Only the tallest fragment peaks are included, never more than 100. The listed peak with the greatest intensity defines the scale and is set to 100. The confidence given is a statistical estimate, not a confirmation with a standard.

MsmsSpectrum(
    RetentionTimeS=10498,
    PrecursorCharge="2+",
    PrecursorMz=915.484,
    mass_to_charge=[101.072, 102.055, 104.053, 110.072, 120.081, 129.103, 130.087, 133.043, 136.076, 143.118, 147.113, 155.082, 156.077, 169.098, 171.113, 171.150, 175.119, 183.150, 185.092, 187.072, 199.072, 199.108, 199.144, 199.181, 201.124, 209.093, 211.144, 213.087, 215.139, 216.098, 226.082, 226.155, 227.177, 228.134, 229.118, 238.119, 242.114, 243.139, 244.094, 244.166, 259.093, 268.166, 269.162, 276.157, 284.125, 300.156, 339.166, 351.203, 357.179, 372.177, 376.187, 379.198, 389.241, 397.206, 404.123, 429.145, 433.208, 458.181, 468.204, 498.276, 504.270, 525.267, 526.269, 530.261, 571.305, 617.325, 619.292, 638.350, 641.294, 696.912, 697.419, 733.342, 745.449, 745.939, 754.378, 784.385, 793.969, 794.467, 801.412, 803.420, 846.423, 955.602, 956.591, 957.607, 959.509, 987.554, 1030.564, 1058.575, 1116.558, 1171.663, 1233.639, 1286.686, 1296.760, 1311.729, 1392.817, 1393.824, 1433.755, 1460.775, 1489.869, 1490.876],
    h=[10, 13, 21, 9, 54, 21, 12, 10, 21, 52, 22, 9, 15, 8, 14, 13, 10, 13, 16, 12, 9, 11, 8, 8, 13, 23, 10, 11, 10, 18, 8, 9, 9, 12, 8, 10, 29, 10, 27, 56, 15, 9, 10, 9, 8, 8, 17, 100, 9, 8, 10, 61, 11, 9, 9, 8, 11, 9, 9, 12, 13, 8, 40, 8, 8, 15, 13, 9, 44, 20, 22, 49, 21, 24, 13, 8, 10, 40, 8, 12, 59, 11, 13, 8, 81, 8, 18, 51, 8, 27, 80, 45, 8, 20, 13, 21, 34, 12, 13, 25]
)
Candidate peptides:
- EPGLFDLVIINDDLEK	almost certain
Modified residues: none
Molecular formula: C83H132N18O28
Intensity explained: 39%
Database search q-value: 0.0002
Protein's organism: Gallus gallus
Residues whose order the peaks leave open: E1-G3
Matched peaks:
mz,ion
147.113,y_1
276.157,y_2
389.241,y_3
504.270,y_4
619.292,y_5
733.342,y_6
846.423,y_7
959.509,y_8
1058.575,y_9
1171.663,y_10
1286.686,y_11
1433.755,y_12
284.125,b_3
397.206,b_4
129.103,y_1-18
130.087,y_1-17
209.093,b_2-18
379.198,b_4-18
526.269,b_5-18
641.294,b_6-18
754.378,b_7-18
102.055,a_1
199.108,a_2
268.166,internal-PGL
376.187,internal-LFD
433.208,internal-GLFD
530.261,internal-PGLFD
120.081,F immonium
Looks chimeric with: VVDNPIYLSDMGAALTGAESHELQDILEETSIPK (4+, m/z 914.71): b_2 199.144, y_2 244.166, b_5 525.267, b_6 638.350, b_7 801.412, y_7 803.420, b_10 1116.558

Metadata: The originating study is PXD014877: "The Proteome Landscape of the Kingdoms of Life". Protease used: trypsin. Peptides were fragmented with HCD and the spectra were recorded on Q Exactive.